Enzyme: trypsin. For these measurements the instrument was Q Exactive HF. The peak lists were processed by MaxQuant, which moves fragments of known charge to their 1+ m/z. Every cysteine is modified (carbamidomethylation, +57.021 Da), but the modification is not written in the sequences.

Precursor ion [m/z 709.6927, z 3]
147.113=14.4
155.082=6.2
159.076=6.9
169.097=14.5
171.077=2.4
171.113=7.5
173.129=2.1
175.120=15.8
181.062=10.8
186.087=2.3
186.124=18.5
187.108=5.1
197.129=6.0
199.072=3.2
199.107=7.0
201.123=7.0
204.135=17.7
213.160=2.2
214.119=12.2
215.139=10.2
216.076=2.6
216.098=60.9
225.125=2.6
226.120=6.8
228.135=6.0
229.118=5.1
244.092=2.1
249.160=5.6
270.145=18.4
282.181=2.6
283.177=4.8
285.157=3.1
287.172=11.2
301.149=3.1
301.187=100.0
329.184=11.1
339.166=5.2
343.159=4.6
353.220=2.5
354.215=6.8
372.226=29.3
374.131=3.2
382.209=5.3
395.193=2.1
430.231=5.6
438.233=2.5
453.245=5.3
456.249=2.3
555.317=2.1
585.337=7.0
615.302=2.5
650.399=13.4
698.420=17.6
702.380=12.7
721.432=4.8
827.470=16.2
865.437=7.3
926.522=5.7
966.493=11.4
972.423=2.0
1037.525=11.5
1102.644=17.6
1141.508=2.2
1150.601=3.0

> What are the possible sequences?
SQLTGQNSGDVNVEINVAPGK
Match probability: 99%

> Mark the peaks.
y1 147.11, int(PG) 155.08, int(TG) 159.08, int(AP) 169.10, int(VA) 171.11, int(GQ) 186.09, y2-H2O 186.12, y2-NH3 187.11, int(LT-H2O) 197.13, b2-NH3 199.07, int(VE-CO) 201.12, y2 204.14, int(VN) 214.12, int(LT) 215.14, b2 216.10, int(APG) 226.12, int(IN) 228.14, int(VE) 229.12, y3-H2O 283.18, int(NVA) 285.16, y3 301.19, b3 329.18, int(NVE) 343.16, y4-H2O 354.22, y4 372.23, int(NSGD) 374.13, int(NVAP) 382.21, b4 430.23, int(NVEI) 456.25, y6 585.34, y7 698.42, y8 827.47

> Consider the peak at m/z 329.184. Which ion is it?
m/z 329.184 is assigned as b3, that is, the first 3 residues (SQL), charge 1+.

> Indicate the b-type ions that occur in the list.
b2, b3 and b4.

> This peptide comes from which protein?
Keratin, type I cytoskeletal 9 (KRT9, P35527, Homo sapiens), residues 297 to 317.